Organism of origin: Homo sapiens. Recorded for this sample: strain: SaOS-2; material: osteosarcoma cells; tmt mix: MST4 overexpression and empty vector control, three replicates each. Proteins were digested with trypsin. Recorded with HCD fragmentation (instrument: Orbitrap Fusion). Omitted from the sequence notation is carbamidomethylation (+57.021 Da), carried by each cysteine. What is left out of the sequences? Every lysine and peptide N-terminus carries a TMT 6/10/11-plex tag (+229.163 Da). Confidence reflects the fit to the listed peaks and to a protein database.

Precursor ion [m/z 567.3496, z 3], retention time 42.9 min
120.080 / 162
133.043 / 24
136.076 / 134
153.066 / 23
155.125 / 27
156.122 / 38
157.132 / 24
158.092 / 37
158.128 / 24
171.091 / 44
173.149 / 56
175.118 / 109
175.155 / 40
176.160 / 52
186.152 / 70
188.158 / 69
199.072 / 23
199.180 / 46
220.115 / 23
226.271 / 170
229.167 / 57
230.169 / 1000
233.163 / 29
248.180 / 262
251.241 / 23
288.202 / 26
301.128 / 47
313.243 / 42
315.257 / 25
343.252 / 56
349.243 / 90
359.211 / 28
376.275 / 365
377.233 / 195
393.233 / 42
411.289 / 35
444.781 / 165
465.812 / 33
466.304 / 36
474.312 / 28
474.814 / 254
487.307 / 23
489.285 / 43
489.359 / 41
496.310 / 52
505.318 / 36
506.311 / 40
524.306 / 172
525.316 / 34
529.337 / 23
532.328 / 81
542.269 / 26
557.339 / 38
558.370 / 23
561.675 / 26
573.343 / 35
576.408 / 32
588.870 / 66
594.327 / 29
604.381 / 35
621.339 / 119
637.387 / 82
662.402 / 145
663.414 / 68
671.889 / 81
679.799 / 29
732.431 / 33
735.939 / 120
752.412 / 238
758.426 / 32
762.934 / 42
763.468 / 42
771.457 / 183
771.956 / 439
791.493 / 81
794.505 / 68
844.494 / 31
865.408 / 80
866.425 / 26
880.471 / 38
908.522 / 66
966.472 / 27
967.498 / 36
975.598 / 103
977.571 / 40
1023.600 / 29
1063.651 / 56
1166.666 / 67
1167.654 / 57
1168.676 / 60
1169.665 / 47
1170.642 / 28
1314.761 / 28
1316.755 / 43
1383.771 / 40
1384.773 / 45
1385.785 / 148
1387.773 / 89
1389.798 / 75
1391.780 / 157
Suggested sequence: FFIDQSKK 99%
Molecular formula: C72[13C]12H133N14[15N]3O19
Mass error: -0.4 ppm
Intensity explained: 39%
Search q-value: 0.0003
Organism: Homo sapiens
Precursor neutral mass: 1699.027 Da
Stretches of unproven order: none
Marked peaks: Imm-F 120.080; whole tag 230.169; a1 349.243; y1 376.275; b1 377.233; y4-H2O++ 465.812; y4-NH3++ 466.304; y4++ 474.814; a2 496.310; b2 524.306; y5++ 532.328; precursor-NH3+++ 561.675; y6++ 588.870; b3 637.387; y7++ 662.402; b4 752.412; b5 880.471; b6 967.498; y5 1063.651